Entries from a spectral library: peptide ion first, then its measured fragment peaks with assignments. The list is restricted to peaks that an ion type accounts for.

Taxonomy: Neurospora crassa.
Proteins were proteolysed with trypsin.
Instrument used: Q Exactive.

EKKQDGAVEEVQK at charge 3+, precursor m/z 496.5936
101.071|163 imm(Q)
102.056|206 a1
129.102|1000 y1-H2O
130.087|154 y1-NH3
147.113|297 y1
240.135|220 b2-H2O
252.146|249 y4(2+)
257.162|191 y2-H2O
258.143|233 b2
275.172|128 y2
374.242|56 y3
485.267|42 y4-H2O
503.282|141 y4
614.306|47 y5-H2O
632.328|288 y5
731.387|122 y6
739.366|108 b7-H2O
757.383|44 b7
838.429|33 b8-H2O
Chance of being right: 99%

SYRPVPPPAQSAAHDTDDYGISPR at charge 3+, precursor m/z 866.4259
110.072|744 imm(H)
112.088|64 imm(R-NH3)
136.076|144 imm(Y)
158.093|96 y1-NH3
175.119|767 y1
255.147|137 y2-NH3
258.146|89 internal GIS
350.693|353 b6(2+)
359.204|110 y3
399.221|131 b7(2+)
407.209|305 b3
447.744|72 b8(2+)
547.293|105 b10(2+)
575.330|119 a5
590.814|91 b11(2+)
603.328|1000 b5
638.289|87 y11(2+)
692.377|554 y6
700.384|118 b6
807.398|96 y7
949.439|95 y18(2+)
953.437|83 b18(2+)
965.525|136 b9
1023.474|403 y9
1138.512|488 y10
1251.645|101 b12
1275.558|304 y11
1294.693|108 a13
1322.688|265 b13
1346.624|75 y12
Chance of being right: 90%

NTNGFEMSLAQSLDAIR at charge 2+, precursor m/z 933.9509
120.081|406 imm(F)
175.120|303 y1
188.103|108 a2
198.088|94 b2-H2O
199.071|92 b2-NH3
216.100|466 b2
288.203|90 y2
319.142|89 internal NGF
359.241|344 y3
387.161|104 b4
420.187|120 internal TNGF
474.268|85 y4
656.370|92 y6-H2O
674.376|1000 y6
802.451|263 y7
873.481|454 y8
925.447|89 p-NH3(2+)
986.565|213 y9
1073.596|384 y10
1204.640|246 y11
1333.676|228 y12
Chance of being right: 99%

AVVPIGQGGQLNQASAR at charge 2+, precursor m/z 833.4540
101.071|24 imm(Q)
143.118|340 a2
158.093|28 y1-NH3
169.134|38 internal VP-CO
171.113|757 b2
175.119|266 y1
183.150|1000 internal PI-CO
186.088|104 internal GQ
197.129|49 internal VP
211.144|281 internal PI
243.110|25 internal NQ
246.156|41 y2
252.167|33 b3-H2O
268.165|229 internal PIG
270.181|55 b3
299.169|25 internal IGQ
333.187|143 y3
367.232|44 b4
396.224|135 internal PIGQ
404.225|182 y4
453.244|41 internal PIGQG
532.282|125 y5
556.777|27 y11-NH3(2+)
585.290|52 y12-NH3(2+)
629.299|24 y6-NH3
646.329|178 y6
650.338|35 y13(2+)
690.350|107 y14-NH3(2+)
698.869|254 y14(2+)
759.412|188 y7
887.461|33 y8
944.493|216 y9
1001.515|691 y10
1129.558|147 y11
1169.555|112 y12-NH3
1186.593|891 y12
1299.659|159 y13
1315.708|46 b14-H2O
1379.684|40 y14-NH3
1396.725|373 y14
Chance of being right: 99%

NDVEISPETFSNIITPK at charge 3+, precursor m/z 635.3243
102.056|108 imm(E)
120.081|1000 imm(F)
129.103|501 y1-H2O
130.087|201 y1-NH3
147.113|312 y1
202.082|162 a2
226.155|78 y2-H2O
230.078|217 b2
244.166|396 y2
310.141|79 internal PET-H2O
312.119|40 b3-NH3
315.168|73 internal SNI
328.149|53 internal PET
329.147|210 b3
345.214|194 y3
458.189|124 b4
458.295|49 y4
571.276|41 b5
919.517|45 y8
1020.575|63 y9
Chance of being right: 99%

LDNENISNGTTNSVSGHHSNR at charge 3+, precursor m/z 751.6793
110.072|279 imm(H)
112.087|54 imm(R-NH3)
175.119|364 y1
200.139|120 internal NI-CO
201.124|127 a2
202.083|112 internal SN
216.098|213 internal TN
226.083|139 internal NE-H2O
228.135|105 internal NI
229.119|337 b2
230.077|112 internal DN
244.094|443 internal NE
257.128|67 y4(2+)
282.120|67 internal SGH
289.162|78 y2
343.163|140 b3
358.135|230 internal NEN
359.165|77 y3-NH3
376.195|558 y3
471.219|63 internal NENI
472.203|76 b4
496.228|93 y4-NH3
513.254|976 y4
569.219|250 b5-NH3
586.245|210 b5
589.273|99 y11-H2O(2+)
650.308|306 y5
668.306|62 y13-H2O(2+)
677.313|251 y13(2+)
707.335|433 y6
734.339|106 y14(2+)
768.839|275 y15-H2O(2+)
769.327|131 b7-NH3
777.847|362 y15(2+)
794.366|1000 y7
893.427|352 y8
980.467|408 y9
1094.501|497 y10
1178.530|81 y11-NH3
1353.604|77 y13
Chance of being right: 99%